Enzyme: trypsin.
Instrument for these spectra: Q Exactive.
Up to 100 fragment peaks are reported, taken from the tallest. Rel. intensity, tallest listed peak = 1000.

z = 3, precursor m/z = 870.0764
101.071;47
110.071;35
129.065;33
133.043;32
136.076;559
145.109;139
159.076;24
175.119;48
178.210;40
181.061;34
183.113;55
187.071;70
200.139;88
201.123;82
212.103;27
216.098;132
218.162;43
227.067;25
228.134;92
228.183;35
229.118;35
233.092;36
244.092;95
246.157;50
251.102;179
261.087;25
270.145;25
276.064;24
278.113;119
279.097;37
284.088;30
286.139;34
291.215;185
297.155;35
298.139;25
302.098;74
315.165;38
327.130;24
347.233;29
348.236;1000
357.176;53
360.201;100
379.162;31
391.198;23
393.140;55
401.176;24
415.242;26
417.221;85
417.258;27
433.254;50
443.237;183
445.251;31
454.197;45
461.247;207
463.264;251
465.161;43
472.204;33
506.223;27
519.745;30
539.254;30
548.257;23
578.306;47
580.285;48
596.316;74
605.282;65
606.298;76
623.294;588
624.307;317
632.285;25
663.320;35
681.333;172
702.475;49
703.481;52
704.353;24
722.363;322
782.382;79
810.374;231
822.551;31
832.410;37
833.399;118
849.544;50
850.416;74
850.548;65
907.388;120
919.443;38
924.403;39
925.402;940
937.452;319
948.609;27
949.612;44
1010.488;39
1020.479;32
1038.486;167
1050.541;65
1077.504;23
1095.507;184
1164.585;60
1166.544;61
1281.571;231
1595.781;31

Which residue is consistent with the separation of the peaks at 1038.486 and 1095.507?
Peak-to-peak difference 57.021; matches glycine (G), residue mass 57.021.

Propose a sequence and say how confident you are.
[iTRAQ4plex]-TGGTYGEDLGADYNLSQVC[Carbamidomethyl]DGK[iTRAQ4plex] [secure, 99%]

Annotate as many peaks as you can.
291.215,y1
348.236,y2
463.264,y3
623.294,y4
722.363,y5
850.416,y6
937.452,y7
1050.541,y8
1164.585,y9
246.157,b1
360.201,b3
461.247,b4
624.307,b5
681.333,b6
810.374,b7
925.402,b8
1038.486,b9
1095.507,b10
1166.544,b11
1281.571,b12
445.251,y3-H2O
605.282,y4-H2O
704.353,y5-H2O
832.410,y6-H2O
833.399,y6-NH3
919.443,y7-H2O
443.237,b4-H2O
606.298,b5-H2O
663.320,b6-H2O
907.388,b8-H2O
1020.479,b9-H2O
1077.504,b10-H2O
218.162,a1
433.254,a4
596.316,a5
782.382,a7
1010.488,a9
129.065,internal GA
159.076,internal GT
183.113,internal LS-H2O
187.071,internal GE
200.139,internal NL-CO
201.123,internal LS
216.098,internal SQ
228.134,internal NL
229.118,internal DL
244.092,internal GAD
251.102,internal DY-CO
276.064,internal C[Carbamidomethyl]D
278.113,internal YN
279.097,internal DY
284.088,internal GED-H2O
286.139,internal DLG
297.155,internal NLS-H2O
302.098,internal GED
315.165,internal NLS
357.176,internal DLGA
379.162,internal GGTY
391.198,internal YNL
393.140,internal DYN
465.161,internal YGED
506.223,internal DYNL
101.071,imm. Q
133.043,imm. C(cam)
136.076,imm. Y
145.109,cleaved tag

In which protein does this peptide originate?
Fatty acid synthase (Fasn, P19096), residues 2443 to 2464.

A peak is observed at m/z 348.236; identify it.
m/z 348.236 = y2; the last 2 residues (GK), charge 1+.

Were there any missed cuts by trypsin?
No site was missed.